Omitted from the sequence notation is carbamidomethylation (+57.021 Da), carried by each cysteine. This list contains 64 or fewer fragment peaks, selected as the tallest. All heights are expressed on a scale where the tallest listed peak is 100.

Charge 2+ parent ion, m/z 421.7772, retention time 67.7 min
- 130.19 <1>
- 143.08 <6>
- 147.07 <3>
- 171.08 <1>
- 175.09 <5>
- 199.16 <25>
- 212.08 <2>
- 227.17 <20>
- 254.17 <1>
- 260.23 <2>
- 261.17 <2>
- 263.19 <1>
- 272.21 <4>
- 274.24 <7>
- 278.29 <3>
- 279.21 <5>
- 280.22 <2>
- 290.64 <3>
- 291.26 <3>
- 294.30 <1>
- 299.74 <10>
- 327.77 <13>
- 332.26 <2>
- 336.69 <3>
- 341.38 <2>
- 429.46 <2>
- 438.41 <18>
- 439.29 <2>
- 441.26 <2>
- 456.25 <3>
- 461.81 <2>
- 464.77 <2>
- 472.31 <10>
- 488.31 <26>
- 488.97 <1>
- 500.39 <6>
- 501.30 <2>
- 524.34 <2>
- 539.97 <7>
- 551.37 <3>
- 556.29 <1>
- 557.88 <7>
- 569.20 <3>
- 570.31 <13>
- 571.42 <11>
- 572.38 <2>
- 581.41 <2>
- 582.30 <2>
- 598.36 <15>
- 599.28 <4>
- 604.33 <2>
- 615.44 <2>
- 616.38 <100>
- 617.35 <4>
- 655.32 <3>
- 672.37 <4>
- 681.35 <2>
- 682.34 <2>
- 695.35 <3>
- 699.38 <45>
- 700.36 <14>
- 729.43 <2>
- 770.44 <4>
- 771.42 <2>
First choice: LIQTLVR (99%)
Precursor mass error: +1.6 ppm
Intensity explained: 51%
Protein match: Methyltransferase (B9G79_16465, A0A1Z3NC64)
Protein's organism: Bdellovibrio bacteriovorus
Measured neutral mass: 841.540 Da
Order not shown by the fragments: none
Peak assignments:
y5	616.38
y4	488.31
a2	199.16
b2	227.17
b4-H2O	438.41
y5-H2O	598.36
y5-H2O++	299.74
y2	274.24
y1	175.09
y5 isotope	617.35
b4	456.25
b5-H2O	551.37

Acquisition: Conditions of this sample: organism: Bdellovibrio bacteriovorus; material: cells; extract: sucrose gradient top fraction (soluble cytosolic proteins); method: LTQ Orbitrap Velos, CID, 120 min stepped gradient. Digestion protease: trypsin. Tandem mass spectra were obtained by CID. Low-resolution MS/MS; allow 0.5 m/z on fragment masses.